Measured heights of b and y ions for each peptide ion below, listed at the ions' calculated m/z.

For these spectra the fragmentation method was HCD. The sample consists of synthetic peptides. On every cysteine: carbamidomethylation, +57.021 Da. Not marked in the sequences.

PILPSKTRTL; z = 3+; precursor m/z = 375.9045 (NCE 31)
401.743=999 [y7²⁺]
490.298=729 [y4]
802.478=729 [y7]
705.425=599 [y6]
211.144=549 [b2]
618.393=290 [y5]
324.228=280 [b3]
458.285=220 [y8²⁺]
389.251=130 [y3]

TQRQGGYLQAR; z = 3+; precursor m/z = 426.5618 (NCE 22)
524.786=999 [y9²⁺]
374.215=939 [y3]
487.299=789 [y4]
588.815=579 [y10²⁺]
791.379=380 [b7]
244.153=230 [y4²⁺]
628.316=220 [b6]
246.156=200 [y2]
650.362=200 [y5]
396.193=160 [b7²⁺]
230.114=120 [b2]
707.383=100 [y6]
325.685=80 [y5²⁺]
452.735=80 [b8²⁺]
516.765=70 [b9²⁺]
764.405=70 [y7]
571.295=60 [b5]
175.119=50 [y1]
314.662=50 [b6²⁺]
904.464=50 [b8]
257.640=40 [b4²⁺]
386.215=40 [b3]
514.273=40 [b4]
187.611=30 [y3²⁺]
286.151=30 [b5²⁺]
193.611=20 [b3²⁺]
354.195=20 [y6²⁺]

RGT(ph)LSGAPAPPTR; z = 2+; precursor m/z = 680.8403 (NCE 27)
966.537=999 [y10]
470.272=519 [y4]
891.408=490 [b9]
638.362=440 [y6]
395.144=430 [b3]
853.453=360 [y9]
723.319=280 [b7]
766.421=230 [y8]
214.130=150 [b2]
595.260=130 [b5]
175.119=120 [y1]
709.399=120 [y7]
652.281=110 [b6]
508.228=80 [b4]

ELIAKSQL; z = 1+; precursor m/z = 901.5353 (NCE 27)
642.382=999 [b6]
546.325=969 [y5]
475.287=949 [y4]
356.218=939 [b3]
243.134=819 [b2]
427.255=709 [b4]
770.441=500 [b7]
659.409=470 [y6]
555.350=400 [b5]

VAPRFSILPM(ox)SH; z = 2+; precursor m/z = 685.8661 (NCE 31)
884.535=999 [b8]
156.077=759 [y1]
487.197=649 [y4]
243.109=390 [y2]
600.813=170 [y10²⁺]
771.451=170 [b7]
1215.655=140 [b11]
1128.623=120 [b10]
600.281=80 [y5]
636.332=50 [y11²⁺]
658.367=50 [b6]
171.113=40 [b2]
390.144=40 [y3]
424.267=30 [b4]
491.298=30 [b9²⁺]
1200.619=30 [y10]
442.771=20 [b8²⁺]
947.466=20 [y8]
981.588=20 [b9]

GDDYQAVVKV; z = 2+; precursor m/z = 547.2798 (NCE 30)
246.181=999 [y2]
515.355=420 [y5]
345.250=400 [y3]
288.083=390 [b3]
643.414=350 [y6]
173.056=260 [b2]
921.504=240 [y8]
118.086=220 [y1]
444.318=220 [y4]
749.310=220 [b7]
806.477=180 [y7]
650.242=90 [b6]
451.146=70 [b4]

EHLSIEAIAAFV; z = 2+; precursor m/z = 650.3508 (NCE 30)
780.389=999 [b7]
265.155=839 [y2]
482.759=809 [b9²⁺]
447.240=629 [b8²⁺]
1035.547=609 [b10]
964.510=579 [b9]
893.473=569 [b8]
390.698=190 [b7²⁺]
709.352=190 [b6]
267.109=70 [b2]
380.193=70 [b3]
336.192=60 [y3]
518.277=60 [b10²⁺]
118.086=40 [y1]
467.225=40 [b4]

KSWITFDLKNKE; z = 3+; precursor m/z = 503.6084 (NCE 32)
316.192=999 [y5²⁺]
518.293=847 [y4]
994.520=739 [y8]
746.404=652 [y6]
390.198=608 [y3]
631.377=500 [y5]
893.473=500 [y7]
148.060=413 [y1]
878.441=391 [b7]
690.862=369 [y11²⁺]
515.298=348 [b4]
276.155=304 [y2]
616.345=304 [b5]
497.764=282 [y8²⁺]
1107.604=261 [y9]
554.306=239 [y9²⁺]
447.240=217 [y7²⁺]
402.214=174 [b3]
373.706=130 [y6²⁺]
647.346=130 [y10²⁺]
216.134=109 [b2]
259.650=87 [y4²⁺]
763.414=65 [b6]
991.525=65 [b8]
681.382=43 [b11²⁺]
308.676=22 [b5²⁺]

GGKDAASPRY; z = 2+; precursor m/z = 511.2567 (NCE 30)
779.368=999 [y7]
664.341=595 [y6]
593.304=500 [y5]
522.267=380 [y4]
358.172=357 [b4]
454.235=333 [y8²⁺]
429.209=190 [b5]
435.235=166 [y3]
243.145=119 [b3]
500.246=119 [b6]
482.746=95 [y9²⁺]
420.720=71 [b9²⁺]
587.278=48 [b7]

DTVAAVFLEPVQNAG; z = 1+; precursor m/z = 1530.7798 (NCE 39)
458.225=999 [b5]
387.187=789 [b4]
316.150=450 [b3]
557.293=320 [b6]
217.082=280 [b2]
585.299=110 [y6]
147.076=100 [y2]
704.361=90 [b7]
261.119=60 [y3]
389.178=60 [y4]

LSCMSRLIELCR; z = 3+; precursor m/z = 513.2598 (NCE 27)
712.844=999 [y11²⁺]
669.328=739 [y10²⁺]
589.313=230 [y9²⁺]
201.123=120 [b2]
523.792=120 [y8²⁺]
577.276=90 [y4]
448.234=40 [y3]
848.412=30 [b7]
175.119=20 [y1]
690.360=20 [y5]
735.328=20 [b6]
803.444=20 [y6]
368.167=10 [b6²⁺]
424.710=10 [b7²⁺]
480.276=10 [y7²⁺]